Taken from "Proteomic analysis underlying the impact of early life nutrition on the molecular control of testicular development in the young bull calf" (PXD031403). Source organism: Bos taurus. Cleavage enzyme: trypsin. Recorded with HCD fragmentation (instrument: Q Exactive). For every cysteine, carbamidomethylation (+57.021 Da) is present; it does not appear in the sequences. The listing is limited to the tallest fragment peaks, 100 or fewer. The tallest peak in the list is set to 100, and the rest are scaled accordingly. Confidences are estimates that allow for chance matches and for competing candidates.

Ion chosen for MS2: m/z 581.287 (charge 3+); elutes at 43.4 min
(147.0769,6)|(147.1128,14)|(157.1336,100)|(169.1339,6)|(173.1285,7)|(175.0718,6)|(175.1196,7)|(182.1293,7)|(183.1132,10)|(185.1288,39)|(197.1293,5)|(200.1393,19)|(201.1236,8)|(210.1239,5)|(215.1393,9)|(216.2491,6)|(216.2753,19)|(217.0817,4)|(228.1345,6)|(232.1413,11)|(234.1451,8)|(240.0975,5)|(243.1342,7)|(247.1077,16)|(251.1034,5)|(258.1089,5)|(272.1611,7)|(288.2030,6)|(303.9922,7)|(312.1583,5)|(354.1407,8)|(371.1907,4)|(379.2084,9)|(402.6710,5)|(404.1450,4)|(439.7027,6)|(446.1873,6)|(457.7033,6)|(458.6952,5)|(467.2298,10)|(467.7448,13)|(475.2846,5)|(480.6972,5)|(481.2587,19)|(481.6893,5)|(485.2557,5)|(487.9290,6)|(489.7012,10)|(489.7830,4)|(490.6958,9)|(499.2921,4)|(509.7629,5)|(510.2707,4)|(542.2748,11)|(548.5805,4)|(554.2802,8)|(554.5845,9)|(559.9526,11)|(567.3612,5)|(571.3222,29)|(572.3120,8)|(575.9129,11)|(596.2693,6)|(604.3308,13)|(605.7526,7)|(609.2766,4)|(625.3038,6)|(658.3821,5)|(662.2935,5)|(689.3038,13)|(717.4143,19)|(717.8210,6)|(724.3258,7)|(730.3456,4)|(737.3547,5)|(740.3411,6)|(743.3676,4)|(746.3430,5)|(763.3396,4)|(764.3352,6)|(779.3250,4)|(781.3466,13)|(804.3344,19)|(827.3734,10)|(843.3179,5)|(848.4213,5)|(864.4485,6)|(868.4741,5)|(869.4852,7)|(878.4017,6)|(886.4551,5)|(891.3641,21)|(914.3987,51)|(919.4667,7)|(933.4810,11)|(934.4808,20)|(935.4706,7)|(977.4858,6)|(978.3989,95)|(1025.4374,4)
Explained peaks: 147.1128 [y1]; 234.1451 [y2]; 475.2846 [y4]; 604.3308 [y5]; 717.4143 [y6]; 864.4485 [y7]; 481.2587 [y8^2]; 509.7629 [y9^2]; 217.0817 [b2]; 354.1407 [b3]; 467.2298 [b4]; 596.2693 [b5]; 724.3258 [b6]; 781.3466 [b7]; 878.4017 [b8]; 439.7027 [b8^2]; 1025.4374 [b9]; 763.3396 [b7-H2O]; 689.3038 [b12-H2O^2]; 746.3430 [b13-NH3^2]; 559.9526 [p-CH4SO^3]
Proposed sequence: SEHLEQGPM(ox)IEQLSK - 99%
Mods: oxidation on M9; Intensity explained: 18%; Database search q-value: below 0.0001; Protein's organism: Bos taurus; Measured neutral mass: 1740.839 Da
Apparently also in the isolation window: AISSDM(ox)YFGR, charge 2, m/z 581.76; its peaks: 175.1196 [y1]; 185.1288 [b2]; 232.1413 [y2]; 272.1611 [b3]; 379.2084 [y3]; 542.2748 [y4]; 804.3344 [y6]; 891.3641 [y7]; 978.3989 [y8]